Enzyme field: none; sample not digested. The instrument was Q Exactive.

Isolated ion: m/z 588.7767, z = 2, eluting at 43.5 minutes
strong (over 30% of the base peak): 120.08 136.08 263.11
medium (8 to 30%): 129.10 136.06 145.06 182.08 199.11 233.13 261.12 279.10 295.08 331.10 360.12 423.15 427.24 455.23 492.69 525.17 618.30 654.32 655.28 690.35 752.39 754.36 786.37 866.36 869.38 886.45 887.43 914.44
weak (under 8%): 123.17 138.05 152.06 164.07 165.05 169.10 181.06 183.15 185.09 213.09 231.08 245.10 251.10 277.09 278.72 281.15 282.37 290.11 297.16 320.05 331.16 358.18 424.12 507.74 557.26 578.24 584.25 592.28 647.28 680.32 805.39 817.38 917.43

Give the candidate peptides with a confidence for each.
YPPPYPAQPM[Oxidation], 99%

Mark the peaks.
y2 263.11, immonium Y 136.08, b8 914.44, y2-CH4SO 199.11, a8 886.45, b2 261.12, internal PPYPAQ 654.32, a4 427.24, b5 618.30, a2 233.13, b4 455.23, b7 786.37, b3 358.18, internal PAQ 297.16, y2-H2O 245.10

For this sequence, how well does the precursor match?
Using the theoretical m/z of 588.7733, one obtains an error of +5.7 ppm.

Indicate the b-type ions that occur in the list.
b2, b3, b4, b5, b7 and b8.

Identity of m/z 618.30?
m/z 618.30: b5, the first 5 residues (YPPPY), charge 1+.